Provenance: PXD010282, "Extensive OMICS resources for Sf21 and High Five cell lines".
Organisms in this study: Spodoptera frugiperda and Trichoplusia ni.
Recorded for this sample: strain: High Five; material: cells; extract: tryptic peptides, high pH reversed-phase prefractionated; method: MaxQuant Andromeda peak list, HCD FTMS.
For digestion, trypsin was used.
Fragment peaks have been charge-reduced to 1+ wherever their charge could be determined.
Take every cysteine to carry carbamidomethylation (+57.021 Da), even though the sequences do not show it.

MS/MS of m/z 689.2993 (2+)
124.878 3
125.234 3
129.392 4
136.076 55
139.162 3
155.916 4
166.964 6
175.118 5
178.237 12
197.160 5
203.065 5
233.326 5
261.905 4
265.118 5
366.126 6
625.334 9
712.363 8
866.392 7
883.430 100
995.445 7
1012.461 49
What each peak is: 883.43 -> y8 | 136.08 -> immonium Y | 1012.46 -> y9 | 625.33 -> y5 | 712.36 -> y6 | 995.45 -> y9-NH3 | 866.39 -> y8-NH3 | 366.13 -> b3 | 175.12 -> y1 | 203.07 -> b2
Peptide candidates:
* SDYEGNSSYSLR | high
Modified residues: none
Formula: C57H84N16O24
Calculated monoisotopic mass: 1376.5844 Da
Precursor error: -0.3 ppm
Intensity explained: 82%